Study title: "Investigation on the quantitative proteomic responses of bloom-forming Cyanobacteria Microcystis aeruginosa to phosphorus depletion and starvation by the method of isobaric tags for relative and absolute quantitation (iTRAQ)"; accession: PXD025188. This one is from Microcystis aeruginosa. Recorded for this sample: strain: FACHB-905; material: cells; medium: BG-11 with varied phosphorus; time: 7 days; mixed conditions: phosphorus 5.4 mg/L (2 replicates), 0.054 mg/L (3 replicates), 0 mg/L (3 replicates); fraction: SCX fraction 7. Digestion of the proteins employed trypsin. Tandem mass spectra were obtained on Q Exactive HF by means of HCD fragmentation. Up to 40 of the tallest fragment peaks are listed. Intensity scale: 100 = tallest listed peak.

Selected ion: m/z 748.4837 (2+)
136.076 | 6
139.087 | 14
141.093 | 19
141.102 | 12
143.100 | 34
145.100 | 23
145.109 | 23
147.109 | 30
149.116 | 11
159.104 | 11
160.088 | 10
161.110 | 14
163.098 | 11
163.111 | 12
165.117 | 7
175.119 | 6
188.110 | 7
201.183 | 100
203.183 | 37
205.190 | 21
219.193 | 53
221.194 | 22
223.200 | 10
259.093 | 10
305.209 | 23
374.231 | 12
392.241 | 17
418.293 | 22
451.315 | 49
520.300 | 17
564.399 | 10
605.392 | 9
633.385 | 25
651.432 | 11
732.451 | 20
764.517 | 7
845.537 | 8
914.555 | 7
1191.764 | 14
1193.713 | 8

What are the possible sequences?
[iTRAQ8plex]-SQLVLSLK[iTRAQ8plex]
ID confidence: firm

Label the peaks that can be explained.
451.32	y1 +K[iTRAQ8plex]
564.40	y2 +L
651.43	y3 +S
764.52	y4 +L
392.24	b1 +[iTRAQ8plex]-S
520.30	b2 +Q
633.39	b3 +L
732.45	b4 +V
845.54	b5 +L
914.56	b6-H2O
605.39	a3
305.21	whole tag

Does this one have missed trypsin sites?
No missed sites.

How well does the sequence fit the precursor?
The calculated m/z is 748.4870, so the error is -4.4 ppm.